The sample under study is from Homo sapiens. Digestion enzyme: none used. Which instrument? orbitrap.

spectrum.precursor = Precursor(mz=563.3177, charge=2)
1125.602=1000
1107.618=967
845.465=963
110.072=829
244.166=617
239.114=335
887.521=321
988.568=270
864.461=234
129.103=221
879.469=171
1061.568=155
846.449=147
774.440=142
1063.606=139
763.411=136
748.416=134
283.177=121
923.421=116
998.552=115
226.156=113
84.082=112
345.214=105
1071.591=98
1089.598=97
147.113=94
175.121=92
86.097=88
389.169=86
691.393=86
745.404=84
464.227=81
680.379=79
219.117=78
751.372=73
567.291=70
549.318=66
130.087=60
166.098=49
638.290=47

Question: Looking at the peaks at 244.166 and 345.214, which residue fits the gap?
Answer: The separation is 101.048, consistent with threonine (T) at residue mass 101.048.

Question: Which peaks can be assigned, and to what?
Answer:
m/z 110.072: H immonium
m/z 244.166: y2
m/z 239.114: b2
m/z 887.521: y8
m/z 988.568: y9
m/z 864.461: b8-H2O
m/z 129.103: y1-H2O
m/z 774.440: y7
m/z 763.411: b7-H2O
m/z 226.156: y2-H2O
m/z 84.082: K-NH3 immonium
m/z 345.214: y3
m/z 147.113: y1
m/z 86.097: L/I immonium
m/z 680.379: b6
m/z 567.291: b5
m/z 130.087: y1-NH3

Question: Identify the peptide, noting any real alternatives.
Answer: HTITNLTTPK
ID confidence: 99%

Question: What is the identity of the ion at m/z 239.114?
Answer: The peak at m/z 239.114 is b2: the first 2 residues (HT), charge 1+.

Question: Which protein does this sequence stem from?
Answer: Histone-lysine N-methyltransferase SETD1A (SETD1A, O15047), residues 1468 to 1477.

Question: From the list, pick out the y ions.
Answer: y1, y2, y3, y7, y8 and y9.

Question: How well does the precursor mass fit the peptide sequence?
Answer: Theoretical m/z = 563.3168, thus error = +1.7 ppm.